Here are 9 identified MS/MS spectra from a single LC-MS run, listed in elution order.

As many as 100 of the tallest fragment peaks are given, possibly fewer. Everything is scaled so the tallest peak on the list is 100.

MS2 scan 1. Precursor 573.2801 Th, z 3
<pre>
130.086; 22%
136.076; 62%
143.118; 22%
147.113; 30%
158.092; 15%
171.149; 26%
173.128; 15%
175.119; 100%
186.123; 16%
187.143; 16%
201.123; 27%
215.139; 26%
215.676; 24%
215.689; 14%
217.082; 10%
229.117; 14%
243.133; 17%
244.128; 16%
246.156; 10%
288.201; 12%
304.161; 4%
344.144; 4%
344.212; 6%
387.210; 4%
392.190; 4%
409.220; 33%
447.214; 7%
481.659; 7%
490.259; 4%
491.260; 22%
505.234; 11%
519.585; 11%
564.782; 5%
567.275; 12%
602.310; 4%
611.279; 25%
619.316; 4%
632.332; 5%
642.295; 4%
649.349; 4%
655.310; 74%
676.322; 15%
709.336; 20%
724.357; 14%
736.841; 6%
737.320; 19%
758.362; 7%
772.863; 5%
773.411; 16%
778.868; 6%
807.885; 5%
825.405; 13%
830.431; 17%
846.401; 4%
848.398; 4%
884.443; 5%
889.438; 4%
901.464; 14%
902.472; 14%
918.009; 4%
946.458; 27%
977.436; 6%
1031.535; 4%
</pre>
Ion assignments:
- 175.12: y1
- 655.31: b12^2+
- 136.08: immonium Y
- 409.22: y3
- 201.12: IS internal
- 215.14: TI internal
- 611.28: y5
- 491.26: y8^2+
- 709.34: y12^2+
- 737.32: b7
- 187.14: TI-CO internal
- 173.13: IS-CO internal
- 158.09: y1-NH3
- 724.36: y6
- 825.41: y7
- 567.28: p-H2O^3+
- 246.16: y2
- 447.21: b8^2+
- 977.44: b9-NH3
- 736.84: b13^2+
- 778.87: y13-NH3^2+
- 392.19: y3-NH3
Best match: SGRFSSDRTISDYAR
Assignment confidence: secure
Competing matches: none in contention

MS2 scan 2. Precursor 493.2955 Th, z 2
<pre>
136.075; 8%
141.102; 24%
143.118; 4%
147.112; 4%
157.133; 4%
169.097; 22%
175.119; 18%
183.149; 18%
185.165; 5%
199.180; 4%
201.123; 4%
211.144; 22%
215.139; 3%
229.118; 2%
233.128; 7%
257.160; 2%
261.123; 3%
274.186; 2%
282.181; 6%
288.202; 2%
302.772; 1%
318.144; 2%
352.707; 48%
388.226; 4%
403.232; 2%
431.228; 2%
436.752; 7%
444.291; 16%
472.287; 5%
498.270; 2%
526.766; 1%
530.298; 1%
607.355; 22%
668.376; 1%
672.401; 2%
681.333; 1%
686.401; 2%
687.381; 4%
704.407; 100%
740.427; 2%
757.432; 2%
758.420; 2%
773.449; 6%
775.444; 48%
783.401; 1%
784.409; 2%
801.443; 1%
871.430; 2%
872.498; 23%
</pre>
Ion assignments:
- 704.41: y6
- 775.44: y7
- 352.71: y6^2+
- 141.10: PA-CO internal
- 872.50: y8
- 169.10: PA internal
- 211.14: b2
- 607.36: y5
- 183.15: a2
- 175.12: y1
- 444.29: y4
- 136.08: immonium Y
- 233.13: PY-CO internal
- 436.75: y8^2+
- 282.18: b3
- 388.23: y7^2+
- 687.38: y6-NH3
- 261.12: PY internal
- 318.14: PYG internal
- 758.42: y7-NH3
- 431.23: PYGL internal
- 274.19: y2
- 257.16: y2-NH3
- 530.30: PYGLV internal
Best match: LPAPYGLVR
Assignment confidence: secure
Competing matches: none in contention

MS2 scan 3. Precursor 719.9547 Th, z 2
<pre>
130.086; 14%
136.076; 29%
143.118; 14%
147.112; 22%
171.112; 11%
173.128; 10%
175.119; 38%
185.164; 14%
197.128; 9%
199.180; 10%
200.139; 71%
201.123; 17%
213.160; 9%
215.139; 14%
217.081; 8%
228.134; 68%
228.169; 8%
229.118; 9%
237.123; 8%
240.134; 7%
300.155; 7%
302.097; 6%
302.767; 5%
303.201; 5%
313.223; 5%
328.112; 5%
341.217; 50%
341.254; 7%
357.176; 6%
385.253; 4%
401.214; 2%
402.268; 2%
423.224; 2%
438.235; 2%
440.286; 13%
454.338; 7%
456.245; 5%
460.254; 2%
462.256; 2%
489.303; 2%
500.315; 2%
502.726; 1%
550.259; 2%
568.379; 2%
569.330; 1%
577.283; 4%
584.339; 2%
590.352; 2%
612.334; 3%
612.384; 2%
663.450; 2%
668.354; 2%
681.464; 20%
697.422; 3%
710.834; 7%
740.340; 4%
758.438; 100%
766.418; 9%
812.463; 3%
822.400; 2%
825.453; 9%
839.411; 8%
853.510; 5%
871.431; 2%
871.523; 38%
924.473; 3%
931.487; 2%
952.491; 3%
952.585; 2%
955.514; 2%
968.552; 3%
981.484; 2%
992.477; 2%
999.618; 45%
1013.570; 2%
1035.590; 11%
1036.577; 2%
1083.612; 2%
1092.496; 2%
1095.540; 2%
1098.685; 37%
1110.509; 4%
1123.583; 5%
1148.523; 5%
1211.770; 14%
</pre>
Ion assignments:
- 758.44: y8
- 200.14: a2
- 228.13: b2
- 341.22: b3
- 999.62: y10
- 871.52: y9
- 1098.69: y11
- 147.11: y1
- 681.46: b6
- 185.16: IV-CO internal
- 130.09: y1-NH3
- 1211.77: y12
- 440.29: b4
- 213.16: IV internal
- 228.17: y2-H2O
- 454.34: IIVK internal
- 341.25: IVK internal
- 357.18: PATS internal
- 853.51: y9-H2O
- 303.20: y3
- 313.22: a3
- 456.25: PATSV internal
- 489.30: y5
- 402.27: y4
- 590.35: y6
- 500.32: y10^2+
- 663.45: b6-H2O
- 568.38: b5
Best match: NIIVKIPATSVGVK
Assignment confidence: secure
Competing matches: none in contention

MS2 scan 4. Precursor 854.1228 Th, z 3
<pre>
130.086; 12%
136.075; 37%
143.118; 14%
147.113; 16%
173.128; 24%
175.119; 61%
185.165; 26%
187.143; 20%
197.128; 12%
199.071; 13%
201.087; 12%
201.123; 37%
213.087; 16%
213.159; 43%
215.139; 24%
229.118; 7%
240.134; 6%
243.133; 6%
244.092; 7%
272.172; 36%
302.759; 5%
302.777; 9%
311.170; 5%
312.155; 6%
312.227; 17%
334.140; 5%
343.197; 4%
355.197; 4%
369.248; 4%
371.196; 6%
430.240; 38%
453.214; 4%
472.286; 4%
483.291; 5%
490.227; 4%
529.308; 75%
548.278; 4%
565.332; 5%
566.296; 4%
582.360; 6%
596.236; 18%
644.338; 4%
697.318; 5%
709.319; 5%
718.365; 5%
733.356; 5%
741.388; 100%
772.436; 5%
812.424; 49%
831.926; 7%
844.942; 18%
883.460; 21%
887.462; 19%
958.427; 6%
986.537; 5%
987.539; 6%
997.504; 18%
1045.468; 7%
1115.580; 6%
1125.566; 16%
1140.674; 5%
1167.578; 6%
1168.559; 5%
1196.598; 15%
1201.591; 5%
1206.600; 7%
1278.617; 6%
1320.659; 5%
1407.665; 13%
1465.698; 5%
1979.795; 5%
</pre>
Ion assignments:
- 741.39: y7
- 529.31: y5
- 175.12: y1
- 812.42: y8
- 213.16: b2
- 430.24: y4
- 185.17: a2
- 215.14: TI internal
- 883.46: y9
- 187.14: TI-CO internal
- 997.50: y10
- 312.23: b3
- 213.09: PD internal
- 1125.57: y11
- 1196.60: y12
- 197.13: VP internal
- 240.13: AAP internal
- 312.16: PDV internal
- 371.20: y7^2+
- 582.36: b6
- 565.33: b6-NH3
- 369.25: LVVG internal
- 355.20: VPAS internal
- 644.34: y6
Best match: VLVVGNPANTNATIAQNAAPDVPASR
Assignment confidence: secure
Competing matches: none in contention

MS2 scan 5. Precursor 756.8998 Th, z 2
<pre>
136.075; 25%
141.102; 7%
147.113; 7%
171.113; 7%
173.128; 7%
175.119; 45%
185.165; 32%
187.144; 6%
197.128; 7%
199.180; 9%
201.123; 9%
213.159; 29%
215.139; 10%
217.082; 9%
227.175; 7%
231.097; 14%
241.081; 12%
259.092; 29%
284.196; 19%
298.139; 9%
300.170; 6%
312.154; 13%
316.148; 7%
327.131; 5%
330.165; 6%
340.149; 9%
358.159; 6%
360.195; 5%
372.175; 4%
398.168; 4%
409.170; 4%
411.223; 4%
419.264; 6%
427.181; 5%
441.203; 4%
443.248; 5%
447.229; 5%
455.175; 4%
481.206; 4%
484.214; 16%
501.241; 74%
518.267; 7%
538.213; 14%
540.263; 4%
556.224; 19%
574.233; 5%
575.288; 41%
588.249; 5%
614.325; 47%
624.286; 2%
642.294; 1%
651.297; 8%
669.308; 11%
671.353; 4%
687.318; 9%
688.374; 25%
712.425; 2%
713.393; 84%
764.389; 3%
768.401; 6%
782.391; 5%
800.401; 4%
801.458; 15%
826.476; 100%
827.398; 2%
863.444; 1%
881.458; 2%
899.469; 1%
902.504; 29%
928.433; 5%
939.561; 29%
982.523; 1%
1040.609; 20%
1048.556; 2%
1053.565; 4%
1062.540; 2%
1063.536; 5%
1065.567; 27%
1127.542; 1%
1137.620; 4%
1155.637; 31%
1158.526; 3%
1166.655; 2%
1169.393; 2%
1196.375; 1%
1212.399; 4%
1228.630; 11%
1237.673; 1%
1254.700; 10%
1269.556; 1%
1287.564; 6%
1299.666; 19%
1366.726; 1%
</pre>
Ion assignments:
- 826.48: y7
- 713.39: y6
- 501.24: y4
- 614.33: y5
- 175.12: y1
- 1155.64: y10
- 939.56: y8
- 259.09: b2
- 1040.61: y9
- 556.22: b5-H2O
- 484.21: y4-NH3
- 231.10: a2
- 241.08: b2-H2O
- 669.31: b6-H2O
- 215.14: TL internal
- 1254.70: y11
- 298.14: VDT-H2O internal
- 217.08: DT internal
- 340.15: b3-H2O
- 199.18: LI-CO internal
- 687.32: b6
- 227.18: LI internal
- 197.13: TL-H2O internal
- 316.15: VDT internal
- 358.16: b3
- 187.14: TL-CO internal
- 330.17: a3
- 782.39: b7-H2O
- 574.23: b5
- 327.13: PND internal
- 443.25: DTLI internal
- 455.18: b4-H2O
- 800.40: b7
- 1137.62: y10-H2O
- 881.46: b8-H2O
- 1366.73: y12-NH3
- 899.47: b8
- 1237.67: y11-NH3
Best match: EEVDTLIVIPNDR
Assignment confidence: secure
Competing matches: none in contention
Likely co-fragmented peptide: LVAYYTLIGASGQR, 2+, precursor 756.42. Ions: b2 213.16, b3 284.20, y4 447.23, y5 518.27, y6 575.29, y7 688.37, y8 801.46, y9 902.50, y10 1065.57, y11 1228.63, y12 1299.67

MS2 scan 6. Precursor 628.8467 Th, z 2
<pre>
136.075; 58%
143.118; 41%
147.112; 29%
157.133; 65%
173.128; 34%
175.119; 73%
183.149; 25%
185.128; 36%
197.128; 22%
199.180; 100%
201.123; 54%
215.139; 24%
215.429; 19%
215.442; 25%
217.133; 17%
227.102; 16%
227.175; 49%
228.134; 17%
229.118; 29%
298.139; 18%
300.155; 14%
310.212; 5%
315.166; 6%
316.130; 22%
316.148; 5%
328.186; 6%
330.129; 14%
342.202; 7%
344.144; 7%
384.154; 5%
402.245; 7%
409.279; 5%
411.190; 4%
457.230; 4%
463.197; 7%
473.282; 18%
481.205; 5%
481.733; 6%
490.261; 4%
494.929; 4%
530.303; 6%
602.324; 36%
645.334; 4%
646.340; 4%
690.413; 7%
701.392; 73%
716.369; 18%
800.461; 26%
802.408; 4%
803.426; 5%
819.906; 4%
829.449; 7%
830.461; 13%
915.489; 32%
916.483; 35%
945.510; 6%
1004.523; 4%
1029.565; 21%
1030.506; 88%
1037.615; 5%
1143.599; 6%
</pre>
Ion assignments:
- 199.18: a2
- 1030.51: y10
- 701.39: y7
- 175.12: y1
- 227.18: b2
- 602.32: y6
- 915.49: y9
- 800.46: y8
- 473.28: y5
- 228.13: LGG internal
- 300.16: VEA internal
- 330.13: DDV internal
- 344.14: LDD internal
- 402.25: y4
- 342.20: b3
- 1143.60: y11
- 328.19: VVE internal
- 457.23: b4
Best match: LLDDVVEALGGR
Assignment confidence: secure
Competing matches: none in contention

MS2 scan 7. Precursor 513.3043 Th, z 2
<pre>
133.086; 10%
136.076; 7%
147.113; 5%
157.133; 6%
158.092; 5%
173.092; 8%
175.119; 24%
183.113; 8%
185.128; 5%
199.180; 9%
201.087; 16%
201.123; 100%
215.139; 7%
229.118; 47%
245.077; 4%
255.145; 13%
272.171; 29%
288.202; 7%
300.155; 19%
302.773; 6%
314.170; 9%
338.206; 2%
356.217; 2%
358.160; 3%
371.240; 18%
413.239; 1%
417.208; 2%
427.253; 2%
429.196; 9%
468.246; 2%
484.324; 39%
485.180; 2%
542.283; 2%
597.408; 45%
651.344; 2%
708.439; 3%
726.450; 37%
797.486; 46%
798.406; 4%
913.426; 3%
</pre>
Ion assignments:
- 201.12: a2
- 229.12: b2
- 797.49: y7
- 597.41: y5
- 484.32: y4
- 726.45: y6
- 272.17: y2
- 175.12: y1
- 300.16: b3
- 371.24: y3
- 201.09: AE internal
- 255.15: y2-NH3
- 429.20: b4
- 314.17: LAE internal
- 173.09: AE-CO internal
- 157.13: LA-CO internal
- 158.09: y1-NH3
- 185.13: LA internal
- 708.44: y6-H2O
- 427.25: LAEL internal
- 356.22: ELL internal
- 338.21: ELL-H2O internal
- 542.28: b5
Best match: DLAELLVPR
Assignment confidence: secure
Competing matches: none in contention

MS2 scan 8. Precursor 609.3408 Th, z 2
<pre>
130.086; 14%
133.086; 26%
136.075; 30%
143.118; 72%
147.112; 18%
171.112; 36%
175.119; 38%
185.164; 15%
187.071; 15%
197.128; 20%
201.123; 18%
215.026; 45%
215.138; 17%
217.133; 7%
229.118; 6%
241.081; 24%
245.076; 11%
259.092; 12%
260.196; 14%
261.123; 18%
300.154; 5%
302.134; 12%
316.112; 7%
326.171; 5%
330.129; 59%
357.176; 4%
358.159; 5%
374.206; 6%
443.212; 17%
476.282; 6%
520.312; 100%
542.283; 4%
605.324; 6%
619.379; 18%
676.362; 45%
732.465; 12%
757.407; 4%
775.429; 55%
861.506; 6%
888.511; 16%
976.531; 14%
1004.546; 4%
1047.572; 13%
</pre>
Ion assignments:
- 520.31: y4
- 143.12: a2
- 171.11: b2
- 136.08: immonium Y
- 147.11: y1
- 619.38: y5
- 976.53: y8
- 130.09: y1-NH3
- 260.20: y2
- 1047.57: y9
- 732.47: y6
- 316.11: ADE internal
- 374.21: PYL internal
- 861.51: y7
- 300.15: LAD internal
- 358.16: DEL internal
- 357.18: b4
Best match: GLADELVPYLK
Assignment confidence: secure
Competing matches: none in contention

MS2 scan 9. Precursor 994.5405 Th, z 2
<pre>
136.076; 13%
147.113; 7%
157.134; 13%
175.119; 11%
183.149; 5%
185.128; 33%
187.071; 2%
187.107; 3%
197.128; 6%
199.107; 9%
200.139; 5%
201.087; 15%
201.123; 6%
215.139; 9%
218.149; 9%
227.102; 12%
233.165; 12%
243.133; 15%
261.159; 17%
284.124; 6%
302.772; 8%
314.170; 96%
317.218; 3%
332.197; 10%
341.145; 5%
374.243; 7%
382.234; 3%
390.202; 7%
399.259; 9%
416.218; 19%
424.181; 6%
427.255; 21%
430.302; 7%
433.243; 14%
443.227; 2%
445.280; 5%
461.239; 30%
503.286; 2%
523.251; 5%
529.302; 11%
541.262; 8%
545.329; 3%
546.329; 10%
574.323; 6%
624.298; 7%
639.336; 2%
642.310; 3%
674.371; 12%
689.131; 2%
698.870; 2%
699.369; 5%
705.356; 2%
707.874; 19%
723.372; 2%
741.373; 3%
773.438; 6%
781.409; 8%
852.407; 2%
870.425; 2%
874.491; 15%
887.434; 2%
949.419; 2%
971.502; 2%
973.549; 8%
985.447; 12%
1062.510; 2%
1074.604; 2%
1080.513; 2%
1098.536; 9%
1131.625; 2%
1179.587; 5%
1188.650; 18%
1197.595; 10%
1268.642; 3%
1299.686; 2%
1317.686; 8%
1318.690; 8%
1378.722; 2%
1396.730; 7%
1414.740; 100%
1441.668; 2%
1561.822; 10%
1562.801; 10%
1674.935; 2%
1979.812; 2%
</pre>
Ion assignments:
- 1414.74: y14
- 314.17: b3
- 185.13: b2
- 461.24: AELF internal
- 427.26: b4
- 707.87: y14^2+
- 1188.65: y12
- 261.16: LF internal
- 201.09: AE internal
- 243.13: EL internal
- 874.49: y8
- 157.13: a2
- 227.10: PE internal
- 674.37: y6
- 233.17: LF-CO internal
- 1561.82: y15
- 546.33: a5
- 399.26: a4
- 218.15: y2
- 215.14: EL-CO internal
- 199.11: PE-CO internal
- 973.55: y9
- 781.41: y15^2+
- 1318.69: y13 isotope
- 1317.69: y13
- 541.26: PEGGTV internal
- 1396.73: y14-H2O
- 147.11: y1
- 430.30: y4
- 390.20: ELF internal
- 201.12: y2-NH3
- 773.44: y7
- 574.32: b5
- 284.12: PEG internal
- 200.14: y2-H2O
- 341.15: PEGG internal
- 317.22: y3
- 545.33: y5
- 187.07: EG internal
- 1131.63: y11
- 1299.69: y13-H2O
- 1074.60: y10
- 698.87: y14-H2O^2+
Best match: IAELFPEGGTVTVEDLVAK
Assignment confidence: probable
Competing matches: none in contention

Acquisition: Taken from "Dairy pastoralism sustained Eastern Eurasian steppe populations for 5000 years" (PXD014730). Ancient dental calculus from individuals at archaeological sites in the Eastern Eurasian steppe was analysed by shotgun proteomics to detect dietary milk proteins. The aim was to date the onset of ruminant and horse dairying across about 5000 years. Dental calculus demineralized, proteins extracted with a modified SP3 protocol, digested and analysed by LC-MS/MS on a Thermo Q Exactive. Digestion was done with trypsin. What were the spectra measured on? Q Exactive.